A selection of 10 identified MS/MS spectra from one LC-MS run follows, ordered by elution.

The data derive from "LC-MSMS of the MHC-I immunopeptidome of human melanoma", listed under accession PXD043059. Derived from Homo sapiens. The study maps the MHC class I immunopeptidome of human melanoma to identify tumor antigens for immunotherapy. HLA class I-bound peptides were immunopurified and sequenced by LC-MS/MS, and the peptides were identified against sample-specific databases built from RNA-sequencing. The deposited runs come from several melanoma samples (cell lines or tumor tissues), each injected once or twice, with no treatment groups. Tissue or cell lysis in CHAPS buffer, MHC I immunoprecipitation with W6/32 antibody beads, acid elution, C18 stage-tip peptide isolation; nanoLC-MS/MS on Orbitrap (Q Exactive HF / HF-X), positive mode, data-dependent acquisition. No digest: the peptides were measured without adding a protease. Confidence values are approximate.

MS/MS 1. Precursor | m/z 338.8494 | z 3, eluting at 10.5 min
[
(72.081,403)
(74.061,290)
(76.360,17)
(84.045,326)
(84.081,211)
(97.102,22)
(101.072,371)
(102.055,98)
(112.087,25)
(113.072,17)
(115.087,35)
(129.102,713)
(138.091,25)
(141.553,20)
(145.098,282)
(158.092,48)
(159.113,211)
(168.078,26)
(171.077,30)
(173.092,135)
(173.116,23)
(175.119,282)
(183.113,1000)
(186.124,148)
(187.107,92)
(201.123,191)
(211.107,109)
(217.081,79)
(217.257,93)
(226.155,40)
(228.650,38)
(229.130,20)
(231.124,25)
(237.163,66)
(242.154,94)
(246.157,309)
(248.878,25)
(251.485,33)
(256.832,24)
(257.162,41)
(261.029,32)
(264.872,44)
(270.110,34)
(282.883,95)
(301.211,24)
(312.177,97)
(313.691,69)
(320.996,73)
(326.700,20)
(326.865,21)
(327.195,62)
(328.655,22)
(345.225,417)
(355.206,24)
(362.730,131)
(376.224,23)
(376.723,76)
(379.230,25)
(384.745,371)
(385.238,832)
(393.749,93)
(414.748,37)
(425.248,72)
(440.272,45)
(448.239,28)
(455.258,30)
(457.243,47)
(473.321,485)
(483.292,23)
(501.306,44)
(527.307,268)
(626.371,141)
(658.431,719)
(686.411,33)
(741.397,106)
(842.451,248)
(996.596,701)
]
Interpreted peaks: y1 175.12; y2 312.18; y3 440.27; y4 527.31; y5 626.37; y5²⁺ 313.69; y6 741.40; y7 842.45; y8²⁺ 457.24; b2 173.09; y1-NH3 158.09; y8-H2O²⁺ 448.24; a1 74.06; a2 145.10; V immonium 72.08; K-NH3 immonium 84.08; R-NH3 immonium 112.09
Leading candidate: TATDVSKHR
Certainty: near certain
Matched intensity: 23%
Measured neutral mass: 1013.526 Da

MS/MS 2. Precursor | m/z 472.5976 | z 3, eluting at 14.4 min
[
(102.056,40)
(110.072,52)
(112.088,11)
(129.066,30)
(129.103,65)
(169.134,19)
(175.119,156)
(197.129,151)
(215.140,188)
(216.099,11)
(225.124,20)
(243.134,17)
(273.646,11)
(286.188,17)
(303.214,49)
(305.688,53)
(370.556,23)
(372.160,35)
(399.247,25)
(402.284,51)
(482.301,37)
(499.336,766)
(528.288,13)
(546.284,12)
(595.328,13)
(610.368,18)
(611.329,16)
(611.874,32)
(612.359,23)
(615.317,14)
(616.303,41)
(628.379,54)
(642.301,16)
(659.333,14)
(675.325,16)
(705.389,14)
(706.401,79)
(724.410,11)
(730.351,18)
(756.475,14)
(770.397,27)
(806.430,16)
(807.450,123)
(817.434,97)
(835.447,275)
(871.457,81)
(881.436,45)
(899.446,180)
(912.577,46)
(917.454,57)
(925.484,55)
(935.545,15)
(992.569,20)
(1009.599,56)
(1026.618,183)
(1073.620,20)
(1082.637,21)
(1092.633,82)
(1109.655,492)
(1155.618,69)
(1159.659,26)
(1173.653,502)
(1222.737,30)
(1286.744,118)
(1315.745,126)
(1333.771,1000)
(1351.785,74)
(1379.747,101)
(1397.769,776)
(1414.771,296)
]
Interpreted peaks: y1 175.12; y2 303.21; y3 402.28; y4 499.34; y5 628.38; y6 756.48; y7 912.58; y8 1026.62; y9 1173.65; y10 1286.74; b2 243.13; b7 917.45; y2-NH3 286.19; y5-H2O 610.37; y5-H2O²⁺ 305.69; y8-NH3 1009.60; y9-CH4SO 1109.66; y10-CH4SO 1222.74; b2-H2O 225.12; b3-H2O 372.16; b5-H2O 642.30; b6-CH4SO 724.41; b6-H2O 770.40; b7-H2O 899.45; a1 102.06; a2 215.14; internal NRK 399.25; internal NRKE 528.29; internal M[Oxidation]NRK 546.28; R-NH3 immonium 112.09
Leading candidate: EIM[Oxidation]NRKEPVKR
Certainty: near certain
Matched intensity: 45%
Measured neutral mass: 1414.771 Da

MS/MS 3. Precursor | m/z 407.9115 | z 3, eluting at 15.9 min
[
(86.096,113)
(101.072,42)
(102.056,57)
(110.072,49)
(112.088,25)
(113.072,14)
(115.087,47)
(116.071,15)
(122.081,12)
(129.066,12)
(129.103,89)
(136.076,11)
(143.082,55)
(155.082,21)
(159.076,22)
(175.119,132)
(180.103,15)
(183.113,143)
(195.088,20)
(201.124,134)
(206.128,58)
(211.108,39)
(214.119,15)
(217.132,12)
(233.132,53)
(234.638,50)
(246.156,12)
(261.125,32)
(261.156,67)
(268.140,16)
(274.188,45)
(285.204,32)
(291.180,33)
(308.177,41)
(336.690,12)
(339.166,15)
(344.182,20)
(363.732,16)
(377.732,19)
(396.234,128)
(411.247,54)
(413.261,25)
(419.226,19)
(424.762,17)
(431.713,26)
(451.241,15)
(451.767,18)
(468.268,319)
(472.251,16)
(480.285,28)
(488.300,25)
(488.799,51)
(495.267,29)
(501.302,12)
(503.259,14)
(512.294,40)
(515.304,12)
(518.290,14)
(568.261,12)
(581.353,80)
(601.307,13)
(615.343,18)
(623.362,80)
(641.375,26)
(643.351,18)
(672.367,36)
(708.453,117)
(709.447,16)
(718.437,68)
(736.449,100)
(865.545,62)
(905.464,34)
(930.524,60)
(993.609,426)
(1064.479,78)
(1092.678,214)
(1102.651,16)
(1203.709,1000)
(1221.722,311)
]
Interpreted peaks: y1 175.12; y2 274.19; y3 411.25; y3²⁺ 206.13; y4 468.27; y4²⁺ 234.64; y5 581.35; y5²⁺ 291.18; y6 709.45; y7 865.55; y8 993.61; y9 1092.68; b5 641.38; b6²⁺ 377.73; y4-NH3 451.24; y7-NH3²⁺ 424.76; y8-NH3²⁺ 488.80; b2-H2O 211.11; b3-H2O 339.17; b4-H2O 495.27; b5-H2O 623.36; b6-H2O 736.45; b8-H2O 930.52; b9-H2O²⁺ 515.30; a1 102.06; a2 201.12; p 1221.72; internal GH 195.09; internal RK 285.20; internal QRK 413.26; L/I immonium 86.10; Q immonium 101.07; H immonium 110.07; R-NH3 immonium 112.09
Leading candidate: EVQRKLGHVR
Certainty: near certain
Matched intensity: 52%
Measured neutral mass: 1220.713 Da

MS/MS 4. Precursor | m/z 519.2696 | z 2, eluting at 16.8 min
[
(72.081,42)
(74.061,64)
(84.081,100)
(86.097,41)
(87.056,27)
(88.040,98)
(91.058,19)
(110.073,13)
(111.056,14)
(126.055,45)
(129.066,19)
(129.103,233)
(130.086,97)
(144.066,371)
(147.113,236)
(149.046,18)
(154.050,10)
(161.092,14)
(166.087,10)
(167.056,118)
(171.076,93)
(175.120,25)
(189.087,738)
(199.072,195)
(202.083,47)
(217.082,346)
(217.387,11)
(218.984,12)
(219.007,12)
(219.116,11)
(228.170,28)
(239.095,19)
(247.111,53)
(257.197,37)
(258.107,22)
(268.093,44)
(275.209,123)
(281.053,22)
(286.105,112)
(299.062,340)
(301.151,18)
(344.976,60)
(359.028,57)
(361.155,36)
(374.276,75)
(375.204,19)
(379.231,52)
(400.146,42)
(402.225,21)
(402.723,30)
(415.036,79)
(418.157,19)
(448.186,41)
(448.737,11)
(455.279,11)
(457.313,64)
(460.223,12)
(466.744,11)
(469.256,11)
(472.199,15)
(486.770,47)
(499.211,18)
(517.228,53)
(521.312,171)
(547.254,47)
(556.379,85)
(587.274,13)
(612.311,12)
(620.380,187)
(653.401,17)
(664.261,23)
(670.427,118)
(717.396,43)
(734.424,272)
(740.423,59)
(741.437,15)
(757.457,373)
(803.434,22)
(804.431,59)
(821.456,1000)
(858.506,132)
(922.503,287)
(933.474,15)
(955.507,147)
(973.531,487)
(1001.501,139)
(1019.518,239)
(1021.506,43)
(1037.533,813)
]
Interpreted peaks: y1 147.11; y2 275.21; y3 374.28; y4 521.31; y5 620.38; y6 734.42; y7 821.46; y8 922.50; b2 217.08; b4 418.16; b5 517.23; b6 664.26; y1-H2O 129.10; y1-NH3 130.09; y2-H2O 257.20; y4-CH4SO 457.31; y5-CH4SO 556.38; y6-CH4SO 670.43; y6-NH3 717.40; y7-CH4SO 757.46; y7-NH3 804.43; y7-H2O²⁺ 402.23; y8-CH4SO 858.51; b2-H2O 199.07; b3-H2O 286.11; b4-H2O 400.15; b5-H2O 499.21; a1 88.04; a2 189.09; p 1037.53; internal SN 202.08; internal VM[Oxidation]-CO 219.12; internal VK 228.17; internal VM[Oxidation] 247.11; internal SNV 301.15; internal NVM[Oxidation] 361.16; internal M[Oxidation]VK 375.20; internal SNVM[Oxidation] 448.19; internal NVM[Oxidation]V 460.22; V immonium 72.08; T immonium 74.06; K-NH3 immonium 84.08; N immonium 87.06
Leading candidate: DTSNVM[Oxidation]VKK
Certainty: near certain
Matched intensity: 69%
Measured neutral mass: 1036.525 Da

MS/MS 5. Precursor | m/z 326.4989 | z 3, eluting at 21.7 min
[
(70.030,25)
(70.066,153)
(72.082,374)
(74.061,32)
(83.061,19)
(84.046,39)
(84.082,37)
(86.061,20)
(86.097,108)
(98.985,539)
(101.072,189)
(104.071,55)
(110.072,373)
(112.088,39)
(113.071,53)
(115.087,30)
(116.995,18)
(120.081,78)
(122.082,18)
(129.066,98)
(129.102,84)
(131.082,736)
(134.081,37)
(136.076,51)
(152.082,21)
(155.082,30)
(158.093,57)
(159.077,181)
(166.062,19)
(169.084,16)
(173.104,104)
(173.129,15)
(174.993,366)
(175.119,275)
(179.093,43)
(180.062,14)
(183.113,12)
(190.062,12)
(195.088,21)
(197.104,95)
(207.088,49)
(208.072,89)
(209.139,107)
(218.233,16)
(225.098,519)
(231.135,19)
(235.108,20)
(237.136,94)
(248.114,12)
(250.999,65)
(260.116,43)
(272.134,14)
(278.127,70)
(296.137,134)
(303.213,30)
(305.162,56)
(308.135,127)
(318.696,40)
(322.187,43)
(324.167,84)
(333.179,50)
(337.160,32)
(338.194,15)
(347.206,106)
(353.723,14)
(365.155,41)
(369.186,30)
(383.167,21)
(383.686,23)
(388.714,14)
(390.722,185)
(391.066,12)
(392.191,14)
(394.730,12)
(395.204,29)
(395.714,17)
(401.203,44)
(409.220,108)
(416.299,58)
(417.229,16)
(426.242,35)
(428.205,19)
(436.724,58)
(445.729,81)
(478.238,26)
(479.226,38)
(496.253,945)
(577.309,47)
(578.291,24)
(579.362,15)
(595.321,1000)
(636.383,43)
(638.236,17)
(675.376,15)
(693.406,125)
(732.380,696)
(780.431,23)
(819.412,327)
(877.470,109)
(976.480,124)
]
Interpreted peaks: y1 175.12; y2 322.19; y3 409.22; y4 496.25; y5 595.32; y6 732.38; y7 819.41; y8²⁺ 445.73; b2 159.08; b4 383.17; y1-NH3 158.09; y2-NH3 305.16; y3-NH3 392.19; y4-H2O 478.24; y4-NH3 479.23; y5-H2O 577.31; y5-NH3 578.29; y7-H2O²⁺ 401.20; y8-H2O²⁺ 436.72; b4-H2O 365.16; a2 131.08; internal SH-CO 197.10; internal SH-H2O 207.09; internal HV-CO 209.14; internal SH 225.10; internal SF 235.11; internal HV 237.14; internal ASH-H2O 278.13; internal ASH 296.14; internal SHV 324.17; internal ASHV 395.20; V immonium 72.08; H immonium 110.07; R-NH3 immonium 112.09; F immonium 120.08
Leading candidate: SASHVSSFR
Certainty: near certain
Matched intensity: 64%
Measured neutral mass: 976.475 Da

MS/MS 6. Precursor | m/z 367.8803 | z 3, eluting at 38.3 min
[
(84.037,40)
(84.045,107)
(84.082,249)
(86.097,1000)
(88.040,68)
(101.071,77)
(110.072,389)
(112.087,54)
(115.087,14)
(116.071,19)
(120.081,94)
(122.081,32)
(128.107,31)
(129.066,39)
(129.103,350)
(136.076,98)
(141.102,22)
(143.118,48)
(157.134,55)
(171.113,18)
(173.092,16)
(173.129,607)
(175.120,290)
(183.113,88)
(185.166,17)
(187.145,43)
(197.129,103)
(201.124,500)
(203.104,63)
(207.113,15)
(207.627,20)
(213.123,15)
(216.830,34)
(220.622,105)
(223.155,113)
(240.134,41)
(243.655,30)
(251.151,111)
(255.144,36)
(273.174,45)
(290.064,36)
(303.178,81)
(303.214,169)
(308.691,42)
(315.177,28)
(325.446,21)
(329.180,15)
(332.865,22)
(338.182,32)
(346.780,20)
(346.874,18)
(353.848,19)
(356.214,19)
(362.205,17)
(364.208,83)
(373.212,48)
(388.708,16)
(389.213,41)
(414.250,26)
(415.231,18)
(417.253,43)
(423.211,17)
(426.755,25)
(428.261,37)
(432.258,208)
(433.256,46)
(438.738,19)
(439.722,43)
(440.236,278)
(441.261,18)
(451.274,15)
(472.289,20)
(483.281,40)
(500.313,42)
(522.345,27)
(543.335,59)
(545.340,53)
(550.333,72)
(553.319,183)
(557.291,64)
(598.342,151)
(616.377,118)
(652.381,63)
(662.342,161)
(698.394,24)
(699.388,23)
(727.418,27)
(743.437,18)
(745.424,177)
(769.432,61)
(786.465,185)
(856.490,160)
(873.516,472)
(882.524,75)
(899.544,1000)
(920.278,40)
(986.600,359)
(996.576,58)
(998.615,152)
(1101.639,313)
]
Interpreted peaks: y1 175.12; y2 303.21; y3 432.26; y4 545.34; y4²⁺ 273.17; y5 616.38; y5²⁺ 308.69; y6 745.42; y6²⁺ 373.21; y7 873.52; y8 986.60; b5 557.29; y3-H2O 414.25; y3-NH3 415.23; y3-H2O²⁺ 207.63; y6-H2O 727.42; y6-H2O²⁺ 364.21; y7-NH3 856.49; y7-H2O²⁺ 428.26; a1 88.04; a2 201.12; p-NH3³⁺ 362.21; internal KEA 329.18; E-H2O immonium 84.05; K-NH3 immonium 84.08; L/I immonium 86.10; R-NH3 immonium 112.09
Leading candidate: DLKEALEKR
Certainty: near certain
Matched intensity: 41%
Measured neutral mass: 1100.619 Da
Apparently also in the isolation window: HISLVIHQR [z=3] - b2 251.15; y2 303.18; b3 338.18; y3 440.24; b5 550.33; y4 553.32

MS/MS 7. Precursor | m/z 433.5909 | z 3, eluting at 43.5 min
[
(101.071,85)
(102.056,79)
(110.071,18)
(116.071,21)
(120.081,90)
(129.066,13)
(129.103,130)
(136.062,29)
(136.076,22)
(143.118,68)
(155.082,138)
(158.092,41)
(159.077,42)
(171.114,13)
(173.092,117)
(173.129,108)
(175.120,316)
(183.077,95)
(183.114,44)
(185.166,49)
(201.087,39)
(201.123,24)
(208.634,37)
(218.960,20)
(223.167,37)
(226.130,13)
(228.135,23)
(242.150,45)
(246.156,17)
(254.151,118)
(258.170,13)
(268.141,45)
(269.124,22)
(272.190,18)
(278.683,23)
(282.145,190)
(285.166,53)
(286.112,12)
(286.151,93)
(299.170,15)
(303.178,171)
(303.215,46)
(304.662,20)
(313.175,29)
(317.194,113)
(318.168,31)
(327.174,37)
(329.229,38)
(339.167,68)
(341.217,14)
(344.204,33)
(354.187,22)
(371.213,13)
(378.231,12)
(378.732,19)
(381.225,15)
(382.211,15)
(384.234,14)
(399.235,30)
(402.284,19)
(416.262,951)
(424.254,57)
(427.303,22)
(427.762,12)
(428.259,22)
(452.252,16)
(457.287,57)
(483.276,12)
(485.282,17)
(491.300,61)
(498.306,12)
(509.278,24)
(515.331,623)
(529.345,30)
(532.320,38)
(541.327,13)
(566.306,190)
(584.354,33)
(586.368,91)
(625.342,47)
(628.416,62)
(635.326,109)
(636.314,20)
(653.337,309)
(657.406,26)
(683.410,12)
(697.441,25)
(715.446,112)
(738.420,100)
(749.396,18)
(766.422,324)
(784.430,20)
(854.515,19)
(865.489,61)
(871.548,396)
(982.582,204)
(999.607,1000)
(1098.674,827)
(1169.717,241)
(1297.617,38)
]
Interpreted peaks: y1 175.12; y2 303.18; y3 416.26; y3²⁺ 208.63; y4 515.33; y4²⁺ 258.17; y5 628.42; y6 715.45; y7 871.55; y8 999.61; y9 1098.67; y10 1169.72; b2 201.09; b7 784.43; y1-NH3 158.09; y2-H2O 285.17; y2-NH3 286.15; y3-NH3 399.24; y4-NH3 498.31; y6-H2O 697.44; y7-NH3 854.52; y7-NH3²⁺ 427.76; y8-NH3 982.58; y8-H2O²⁺ 491.30; y9-NH3²⁺ 541.33; b2-H2O 183.08; b3-H2O 282.15; b5-H2O 566.31; b6-H2O 653.34; b6-H2O²⁺ 327.17; b7-H2O 766.42; b8-H2O 865.49; a1 102.06; a2 173.09; internal AV-CO 143.12; internal AV 171.11; internal SL-CO 173.13; internal SL-H2O 183.11; internal SL 201.12; internal VQ 228.14; internal LQ 242.15; internal AVQ 299.17; internal VLQ 341.22; internal VQR 384.23; internal QRSL 485.28; Q immonium 101.07
Leading candidate: EAVQRSLVLQR
Certainty: near certain
Matched intensity: 77%
Measured neutral mass: 1297.751 Da

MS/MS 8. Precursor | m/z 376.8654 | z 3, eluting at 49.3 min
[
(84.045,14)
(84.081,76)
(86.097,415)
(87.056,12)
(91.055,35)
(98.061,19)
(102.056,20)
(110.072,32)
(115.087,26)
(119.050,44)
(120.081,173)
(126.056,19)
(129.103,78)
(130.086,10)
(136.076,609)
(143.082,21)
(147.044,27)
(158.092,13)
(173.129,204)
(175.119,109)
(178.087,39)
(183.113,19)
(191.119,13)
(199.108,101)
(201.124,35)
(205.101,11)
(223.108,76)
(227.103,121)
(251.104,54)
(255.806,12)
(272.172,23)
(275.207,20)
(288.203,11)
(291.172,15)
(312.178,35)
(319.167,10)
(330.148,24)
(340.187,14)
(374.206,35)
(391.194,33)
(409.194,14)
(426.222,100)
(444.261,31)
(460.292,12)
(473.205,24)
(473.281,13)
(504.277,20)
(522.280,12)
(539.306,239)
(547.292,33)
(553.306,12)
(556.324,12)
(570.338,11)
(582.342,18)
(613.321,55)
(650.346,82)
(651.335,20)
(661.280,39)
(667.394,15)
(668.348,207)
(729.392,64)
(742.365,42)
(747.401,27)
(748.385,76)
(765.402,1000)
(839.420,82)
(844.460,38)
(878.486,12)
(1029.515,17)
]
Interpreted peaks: y1 175.12; y2 312.18; y3 426.22; y4 539.31; y5 668.35; y6 765.40; y6³⁺ 255.81; y7 878.49; b2 251.10; y1-NH3 158.09; y3-NH3 409.19; y3-NH3²⁺ 205.10; y4-NH3 522.28; a2 223.11; internal SI-CO 173.13; internal SI-H2O 183.11; internal PE-CO 199.11; internal SI 201.12; internal PE 227.10; internal IPE 340.19; E-H2O immonium 84.05; L/I immonium 86.10; N immonium 87.06; E immonium 102.06; H immonium 110.07; Y immonium 136.08
Leading candidate: YSIPEINHR
Certainty: near certain
Matched intensity: 70%
Measured neutral mass: 1127.574 Da

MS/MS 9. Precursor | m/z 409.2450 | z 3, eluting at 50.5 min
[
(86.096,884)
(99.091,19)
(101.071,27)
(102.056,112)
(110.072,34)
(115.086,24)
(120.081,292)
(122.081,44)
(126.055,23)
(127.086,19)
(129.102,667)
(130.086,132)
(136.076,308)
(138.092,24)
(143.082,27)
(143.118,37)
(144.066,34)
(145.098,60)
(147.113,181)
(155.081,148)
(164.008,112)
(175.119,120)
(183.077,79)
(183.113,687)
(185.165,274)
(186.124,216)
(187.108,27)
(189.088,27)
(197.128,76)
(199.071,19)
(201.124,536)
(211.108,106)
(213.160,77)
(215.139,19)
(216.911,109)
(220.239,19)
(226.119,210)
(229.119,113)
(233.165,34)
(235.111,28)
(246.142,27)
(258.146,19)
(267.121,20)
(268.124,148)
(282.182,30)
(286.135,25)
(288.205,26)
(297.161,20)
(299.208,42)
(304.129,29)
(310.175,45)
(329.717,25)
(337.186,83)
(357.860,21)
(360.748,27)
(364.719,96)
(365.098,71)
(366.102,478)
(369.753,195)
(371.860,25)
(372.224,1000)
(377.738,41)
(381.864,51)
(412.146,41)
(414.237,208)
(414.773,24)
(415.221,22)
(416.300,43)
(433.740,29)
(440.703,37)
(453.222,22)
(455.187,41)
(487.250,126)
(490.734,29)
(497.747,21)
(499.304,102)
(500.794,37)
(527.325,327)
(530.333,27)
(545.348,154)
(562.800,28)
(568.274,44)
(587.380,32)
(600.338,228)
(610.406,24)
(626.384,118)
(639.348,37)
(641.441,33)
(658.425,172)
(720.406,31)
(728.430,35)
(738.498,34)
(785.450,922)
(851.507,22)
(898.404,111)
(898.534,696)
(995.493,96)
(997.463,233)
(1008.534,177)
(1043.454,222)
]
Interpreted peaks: y1 147.11; y2²⁺ 138.09; y3 372.22; y4 487.25; y5 600.34; y6 728.43; y6²⁺ 364.72; y7 785.45; y8 898.53; y9²⁺ 499.30; b2 229.12; b6 626.38; y1-H2O 129.10; y1-NH3 130.09; y2-NH3 258.15; b2-H2O 211.11; b3-H2O 310.18; a1 102.06; a2 201.12; internal VL-CO 185.17; internal GK 186.12; internal VL 213.16; internal PQ 226.12; internal LGK 299.21; internal GKLD 414.24; L/I immonium 86.10; Q immonium 101.07
Leading candidate: EVVLGKLDPQK
Certainty: near certain
Matched intensity: 55%
Measured neutral mass: 1224.713 Da

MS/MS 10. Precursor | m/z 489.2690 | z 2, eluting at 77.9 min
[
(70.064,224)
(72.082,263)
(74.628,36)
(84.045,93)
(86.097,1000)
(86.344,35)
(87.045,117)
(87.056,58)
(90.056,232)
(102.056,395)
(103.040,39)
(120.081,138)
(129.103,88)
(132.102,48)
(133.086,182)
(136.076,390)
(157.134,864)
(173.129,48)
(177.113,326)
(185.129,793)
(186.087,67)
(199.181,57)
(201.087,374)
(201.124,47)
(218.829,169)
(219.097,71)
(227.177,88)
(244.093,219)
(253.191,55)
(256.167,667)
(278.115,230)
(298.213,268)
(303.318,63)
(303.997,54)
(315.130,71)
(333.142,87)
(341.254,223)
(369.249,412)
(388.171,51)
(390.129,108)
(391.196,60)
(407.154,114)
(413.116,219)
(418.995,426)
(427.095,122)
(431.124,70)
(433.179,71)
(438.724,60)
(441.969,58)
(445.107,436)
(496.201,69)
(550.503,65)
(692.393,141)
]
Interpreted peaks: y1 90.06; y2 219.10; y3 333.14; y4 496.20; b2 185.13; b3 256.17; b4 369.25; y2-H2O 201.09; y3-H2O 315.13; a2 157.13; a4 341.25; internal LI-CO 199.18; internal LI 227.18; internal NE 244.09; internal YN 278.12; internal LAL 298.21; internal IYN 391.20; internal YNE 407.15; E-H2O immonium 84.05; L/I immonium 86.10; N immonium 87.06; E immonium 102.06; Y immonium 136.08
Leading candidate: ALALIYNEA
Certainty: near certain
Matched intensity: 64%
Measured neutral mass: 976.523 Da